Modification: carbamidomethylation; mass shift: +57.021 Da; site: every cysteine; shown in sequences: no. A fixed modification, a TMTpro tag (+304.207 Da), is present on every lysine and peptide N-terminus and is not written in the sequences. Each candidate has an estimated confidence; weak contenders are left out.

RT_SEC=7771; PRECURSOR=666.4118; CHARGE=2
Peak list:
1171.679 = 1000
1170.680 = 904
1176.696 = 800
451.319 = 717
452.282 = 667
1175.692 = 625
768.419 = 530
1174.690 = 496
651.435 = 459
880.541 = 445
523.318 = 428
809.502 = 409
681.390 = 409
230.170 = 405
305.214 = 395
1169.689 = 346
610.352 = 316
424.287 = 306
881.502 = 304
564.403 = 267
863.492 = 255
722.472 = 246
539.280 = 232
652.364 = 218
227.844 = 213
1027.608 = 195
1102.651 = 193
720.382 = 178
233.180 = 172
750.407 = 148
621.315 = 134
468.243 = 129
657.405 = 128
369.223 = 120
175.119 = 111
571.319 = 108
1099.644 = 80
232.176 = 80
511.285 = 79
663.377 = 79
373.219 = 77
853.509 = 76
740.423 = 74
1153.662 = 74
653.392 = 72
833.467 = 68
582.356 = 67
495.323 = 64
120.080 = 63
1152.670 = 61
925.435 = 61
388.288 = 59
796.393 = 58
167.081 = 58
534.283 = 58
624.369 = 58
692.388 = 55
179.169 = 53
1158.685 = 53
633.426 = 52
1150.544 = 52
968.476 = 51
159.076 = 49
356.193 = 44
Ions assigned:
451.319	y1+
564.403	y2+
651.435	y3+
722.472	y4+
809.502	y5+
880.541	y6+
452.282	b1+
523.318	b2+
610.352	b3+
681.390	b4+
768.419	b5+
881.502	b6+
633.426	y3-H2O+
663.377	b4-H2O+
750.407	b5-H2O+
863.492	b6-H2O+
424.287	a1+
495.323	a2+
582.356	a3+
653.392	a4+
740.423	a5+
853.509	a6+
657.405	precursor-H2O++
159.076	internal-AS
120.080	imm F
305.214	cleaved tag
Likeliest peptide: FASASIK [0.80] / FASASLK [0.20]
Neutral mass: 1330.809 Da

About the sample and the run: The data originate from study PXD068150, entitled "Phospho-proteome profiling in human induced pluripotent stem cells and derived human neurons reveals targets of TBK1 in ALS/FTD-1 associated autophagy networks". Sample origin: Homo sapiens. Conditions of this sample: method: TMTpro 18-plex, Orbitrap HCD MS2. Peptides were produced with trypsin as the protease. The fragments were produced by HCD.